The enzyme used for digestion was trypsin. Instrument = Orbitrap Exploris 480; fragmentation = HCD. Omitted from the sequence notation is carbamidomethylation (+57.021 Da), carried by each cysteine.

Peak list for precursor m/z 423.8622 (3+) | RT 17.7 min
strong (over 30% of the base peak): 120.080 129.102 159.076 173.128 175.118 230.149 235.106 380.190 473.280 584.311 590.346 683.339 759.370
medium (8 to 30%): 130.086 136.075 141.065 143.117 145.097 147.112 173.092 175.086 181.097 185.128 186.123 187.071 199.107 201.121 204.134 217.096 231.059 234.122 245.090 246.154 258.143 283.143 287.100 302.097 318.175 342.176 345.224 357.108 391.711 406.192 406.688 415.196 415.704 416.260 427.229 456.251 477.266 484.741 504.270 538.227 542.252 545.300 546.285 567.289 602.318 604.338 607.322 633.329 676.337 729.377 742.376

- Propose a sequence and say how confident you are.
  DADDAVHDLNGK (confidence 0.99)

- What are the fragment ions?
  129.102: y1-H2O; 130.086: y1-NH3; 147.112: y1; 159.076: a2; 186.123: y2-H2O; 187.071: b2; 204.134: y2; 302.097: b3; 318.175: y3; 342.176: y6(2+); 391.711: y7(2+); 427.229: y8(2+); 484.741: y9(2+); 542.252: y10(2+); 546.285: y5; 683.339: y6

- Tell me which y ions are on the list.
  y1, y2, y3, y5, y6, y7, y8, y9 and y10.

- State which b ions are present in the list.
  b2 and b3.

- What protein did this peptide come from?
  Probable splicing factor, arginine/serine-rich 2 (rsp-2, Q23120), residues 47 to 58.